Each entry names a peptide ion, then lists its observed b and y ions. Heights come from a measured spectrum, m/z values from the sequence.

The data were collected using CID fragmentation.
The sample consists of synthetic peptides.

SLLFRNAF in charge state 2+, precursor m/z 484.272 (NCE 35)
166.086 | 26 y1
201.123 | 49 b2
237.123 | 3 y2
314.207 | 28 b3
351.166 | 2 y3
384.214 | 74 y6^2
401.732 | 32 b7^2
440.756 | 4 y7^2
461.276 | 21 b4
507.267 | 18 y4
617.377 | 6 b5
654.336 | 77 y5
731.420 | 5 b6
767.420 | 100 y6
802.457 | 51 b7

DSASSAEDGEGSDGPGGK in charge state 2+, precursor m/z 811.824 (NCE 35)
274.103 | 5 b3
358.208 | 10 y4
361.135 | 8 b4
415.230 | 32 y5
430.691 | 2 y10^2
448.167 | 7 b5
519.205 | 15 b6
530.257 | 22 y6
552.726 | 2 y12^2
588.244 | 3 y13^2
617.289 | 25 y7
631.760 | 10 y14^2
648.247 | 28 b7
674.310 | 100 y8
675.276 | 66 y15^2
710.795 | 37 y16^2
754.311 | 7 y17^2
763.274 | 40 b8
803.353 | 51 y9
820.296 | 3 b9
860.374 | 64 y10
949.338 | 45 b10
975.401 | 82 y11
1006.360 | 16 b11
1093.392 | 9 b12
1104.444 | 89 y12
1175.481 | 49 y13
1208.419 | 26 b13
1262.513 | 35 y14
1265.440 | 10 b14
1349.545 | 15 y15
1419.514 | 6 b16
1420.582 | 4 y16
1476.536 | 4 b17

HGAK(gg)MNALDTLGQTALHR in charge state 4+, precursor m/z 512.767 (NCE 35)
175.119 | 5 y1
195.088 | 3 b2
213.135 | 2 y3^2
248.653 | 3 y4^2
254.635 | 2 b4^2
261.480 | 2 y7^3
266.125 | 4 b3
299.177 | 8 y5^2
312.178 | 11 y2
313.161 | 2 b8^3
320.155 | 11 b5^2
351.503 | 1 b9^3
363.206 | 3 y6^2
371.200 | 3 y10^3
377.177 | 9 b6^2
385.185 | 2 b10^3
391.717 | 13 y7^2
408.895 | 2 y11^3
412.695 | 24 b7^2
422.880 | 2 b11^3
425.262 | 24 y3
432.574 | 2 y12^3
441.887 | 2 b12^3
448.259 | 13 y8^2
469.237 | 26 b8^2
470.588 | 6 y13^3
484.574 | 78 b13^3
496.299 | 25 y4
498.783 | 43 y9^2
508.263 | 1 b4
518.256 | 3 b14^3
526.751 | 8 b9^2
541.935 | 2 b15^3
556.296 | 100 y10^2
577.275 | 11 b10^2
579.630 | 1 b16^3
594.981 | 6 y15^3
597.347 | 22 y5
612.838 | 61 y11^2
618.660 | 3 y16^3
625.316 | 12 b17^3
633.817 | 14 b11^2
637.667 | 9 y17^3
639.303 | 16 b5
648.357 | 35 y12^2
662.327 | 5 b12^2
705.378 | 19 y13^2
725.405 | 3 y6
726.357 | 6 b13^2
753.346 | 4 b6
770.899 | 6 y14^2
776.880 | 3 b14^2
782.427 | 8 y7
812.399 | 2 b15^2
824.383 | 3 b7
895.511 | 1 y8
937.467 | 1 b8

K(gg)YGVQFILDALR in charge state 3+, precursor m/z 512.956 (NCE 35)
175.119 | 4 y1
288.203 | 7 y2
294.179 | 5 y5^2
345.682 | 16 b5^2
350.721 | 9 y6^2
359.240 | 12 y3
406.208 | 1 b2
419.216 | 18 b6^2
424.255 | 13 y7^2
463.230 | 5 b3
474.267 | 64 y4
475.758 | 92 b7^2
488.285 | 12 y8^2
532.300 | 36 b8^2
562.298 | 11 b4
587.351 | 100 y5
589.814 | 13 b9^2
625.332 | 6 b10^2
647.861 | 7 y11^2
681.874 | 5 b11^2
690.357 | 10 b5
700.435 | 11 y6
837.425 | 13 b6
847.504 | 12 y7
950.509 | 5 b7

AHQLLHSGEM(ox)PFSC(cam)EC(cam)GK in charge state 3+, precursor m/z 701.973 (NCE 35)
209.103 | 11 b2
337.162 | 8 b3
350.698 | 3 b6^2
364.165 | 6 y3
394.214 | 2 b7^2
422.725 | 2 b8^2
444.173 | 2 y7^2
450.246 | 5 b4
487.246 | 18 b9^2
493.208 | 44 y4
560.764 | 100 b10^2
563.330 | 8 b5
566.217 | 21 y9^2
609.290 | 7 b11^2
630.738 | 4 y10^2
653.238 | 12 y5
659.249 | 3 y11^2
682.824 | 40 b12^2
726.340 | 6 b13^2
740.270 | 33 y6
771.294 | 16 y13^2
787.421 | 6 b7
806.356 | 3 b14^2
827.837 | 8 y14^2
844.442 | 3 b8
870.877 | 8 b15^2
884.379 | 30 y15^2
887.339 | 11 y7
948.408 | 96 y16^2
950.892 | 6 b16^2
973.485 | 13 b9
979.403 | 3 b17^2
984.391 | 91 y8
1120.520 | 20 b10
1131.427 | 5 y9
1260.469 | 1 y10
1317.491 | 4 y11
1404.523 | 3 y12

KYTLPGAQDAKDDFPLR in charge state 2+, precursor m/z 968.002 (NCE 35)
292.166 | 2 b2
385.256 | 4 y3
393.213 | 2 b3
506.297 | 11 b4
532.324 | 71 y4
647.351 | 25 y5
660.372 | 1 b6
666.831 | 2 y12^2
715.357 | 21 y13^2
731.409 | 4 b7
762.378 | 8 y6
771.899 | 9 y14^2
822.423 | 16 y15^2
824.404 | 2 b15^2
859.467 | 4 b8
880.946 | 2 b16^2
890.473 | 5 y7
903.955 | 26 y16^2
961.510 | 9 y8
974.494 | 6 b9
1045.531 | 4 b10
1076.537 | 10 y9
1173.626 | 5 b11
1204.596 | 7 y10
1275.633 | 7 y11
1288.653 | 16 b12
1332.654 | 11 y12
1403.680 | 48 b13
1429.707 | 100 y13
1542.791 | 5 y14
1550.749 | 4 b14
1643.839 | 4 y15
1760.885 | 2 b16